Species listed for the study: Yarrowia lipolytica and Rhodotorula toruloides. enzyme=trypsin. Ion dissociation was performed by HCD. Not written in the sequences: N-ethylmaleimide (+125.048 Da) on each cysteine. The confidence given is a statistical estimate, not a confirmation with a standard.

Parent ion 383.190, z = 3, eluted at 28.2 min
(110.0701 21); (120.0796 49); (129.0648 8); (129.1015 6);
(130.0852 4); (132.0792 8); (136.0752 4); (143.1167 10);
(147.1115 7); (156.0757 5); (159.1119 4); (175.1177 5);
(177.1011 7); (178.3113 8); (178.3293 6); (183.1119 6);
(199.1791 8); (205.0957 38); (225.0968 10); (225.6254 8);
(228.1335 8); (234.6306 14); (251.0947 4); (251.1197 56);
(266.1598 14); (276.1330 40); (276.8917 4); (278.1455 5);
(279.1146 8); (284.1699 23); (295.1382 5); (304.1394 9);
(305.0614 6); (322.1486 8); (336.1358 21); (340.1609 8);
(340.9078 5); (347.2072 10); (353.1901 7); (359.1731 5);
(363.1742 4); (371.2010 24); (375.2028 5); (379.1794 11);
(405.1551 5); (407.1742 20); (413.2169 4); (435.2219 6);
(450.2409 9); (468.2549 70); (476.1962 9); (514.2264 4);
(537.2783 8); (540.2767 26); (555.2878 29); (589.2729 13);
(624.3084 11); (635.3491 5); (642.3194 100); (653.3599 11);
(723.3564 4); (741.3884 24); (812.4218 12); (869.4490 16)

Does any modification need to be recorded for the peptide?
No, there is none to report.

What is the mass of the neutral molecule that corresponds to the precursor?
Taking the proton mass 1.00728 off the m/z and then multiplying by 3 gives 1146.548 Da.

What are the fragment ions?
147.1115: y1 +K
284.1699: y2 +H
371.2010: y3 +S
468.2549: y4 +P
234.6306: y4^2
555.2878: y5 +S
278.1455: y5^2
642.3194: y6 +S
741.3884: y7 +V
812.4218: y8 +A
869.4490: y9 +G
435.2219: y9^2
279.1146: b2 +MF
336.1358: b3 +G
407.1742: b4 +A
129.1015: y1-18
130.0852: y1-17
266.1598: y2-18
353.1901: y3-18
177.1011: y3-18^2
450.2409: y4-18
225.6254: y4-18^2
537.2783: y5-18
624.3084: y6-18
251.1197: a2
379.1794: a4
129.0648: internal GA
205.0957: internal FG
225.0968: internal SH
228.1335: internal GAV
276.1330: internal FGA
304.1394: internal PSH-18
322.1486: internal PSH
375.2028: internal FGAV
110.0701: imm H
120.0796: imm F

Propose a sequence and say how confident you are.
1. MFGAVSSPSHK (confident)

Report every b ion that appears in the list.
b2, b3 and b4.